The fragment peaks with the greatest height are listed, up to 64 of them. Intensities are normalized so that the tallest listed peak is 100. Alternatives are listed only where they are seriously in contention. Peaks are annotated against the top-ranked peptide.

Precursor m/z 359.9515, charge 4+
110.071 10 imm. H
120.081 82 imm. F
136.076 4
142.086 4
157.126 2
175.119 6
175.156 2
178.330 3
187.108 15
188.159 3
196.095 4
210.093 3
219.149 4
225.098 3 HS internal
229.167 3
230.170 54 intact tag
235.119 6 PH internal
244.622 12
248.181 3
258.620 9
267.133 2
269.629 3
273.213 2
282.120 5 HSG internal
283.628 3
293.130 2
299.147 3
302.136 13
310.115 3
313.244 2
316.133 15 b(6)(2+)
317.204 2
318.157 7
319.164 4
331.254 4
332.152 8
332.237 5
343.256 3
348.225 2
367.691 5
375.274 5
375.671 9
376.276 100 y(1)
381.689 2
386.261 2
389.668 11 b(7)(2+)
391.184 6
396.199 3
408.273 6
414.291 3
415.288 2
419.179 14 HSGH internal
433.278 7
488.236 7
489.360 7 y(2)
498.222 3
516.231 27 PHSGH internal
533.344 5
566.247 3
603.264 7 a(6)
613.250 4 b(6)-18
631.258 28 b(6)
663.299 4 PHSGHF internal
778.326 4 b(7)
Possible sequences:
  DPHSGHFVALK(tmt), probability 45%
  anything else, probability 55%
Neutral mass: 1435.777 Da

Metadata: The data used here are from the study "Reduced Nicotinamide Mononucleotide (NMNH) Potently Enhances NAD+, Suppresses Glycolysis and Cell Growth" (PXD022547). The analysed material came from Homo sapiens. Proteins were proteolysed with trypsin. Instrument used: Orbitrap Fusion Lumos. Fragmentation used: HCD.